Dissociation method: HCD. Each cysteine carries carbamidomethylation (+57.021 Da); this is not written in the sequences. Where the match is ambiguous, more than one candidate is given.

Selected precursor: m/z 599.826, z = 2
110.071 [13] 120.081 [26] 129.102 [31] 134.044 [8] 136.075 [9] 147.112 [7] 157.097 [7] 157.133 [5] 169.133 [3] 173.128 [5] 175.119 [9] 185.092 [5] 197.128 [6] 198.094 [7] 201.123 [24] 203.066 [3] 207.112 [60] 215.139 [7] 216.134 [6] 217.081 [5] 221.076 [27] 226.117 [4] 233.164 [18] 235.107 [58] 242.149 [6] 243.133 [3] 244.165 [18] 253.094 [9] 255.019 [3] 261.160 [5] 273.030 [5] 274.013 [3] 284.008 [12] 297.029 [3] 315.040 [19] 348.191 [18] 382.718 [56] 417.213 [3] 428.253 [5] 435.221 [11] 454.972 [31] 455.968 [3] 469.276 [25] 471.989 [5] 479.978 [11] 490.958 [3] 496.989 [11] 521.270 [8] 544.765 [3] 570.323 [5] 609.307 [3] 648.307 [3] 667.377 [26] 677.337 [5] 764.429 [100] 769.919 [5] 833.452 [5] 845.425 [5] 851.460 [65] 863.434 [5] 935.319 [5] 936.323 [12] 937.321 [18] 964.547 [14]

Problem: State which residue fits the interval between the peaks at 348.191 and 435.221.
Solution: Gap 87.030: serine (S), residue mass 87.032.

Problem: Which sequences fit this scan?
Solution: SFISPPTPQPK [99%]

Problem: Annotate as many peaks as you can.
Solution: y7 = 764.43, y8 = 851.46, a2 = 207.11, b2 = 235.11, y7++ = 382.72, y1-H2O = 129.10, imm. F = 120.08, y6 = 667.38, y4 = 469.28, int IS = 201.12, y2 = 244.17, b3 = 348.19, int FI-CO = 233.16, y9 = 964.55, b4 = 435.22, int PPTPQ = 521.27, y1 = 147.11, int SP-CO = 157.10, int IS-CO = 173.13, y8-H2O = 833.45, y5 = 570.32, int SP = 185.09, int FI = 261.16, int PQ = 226.12, b4-H2O = 417.21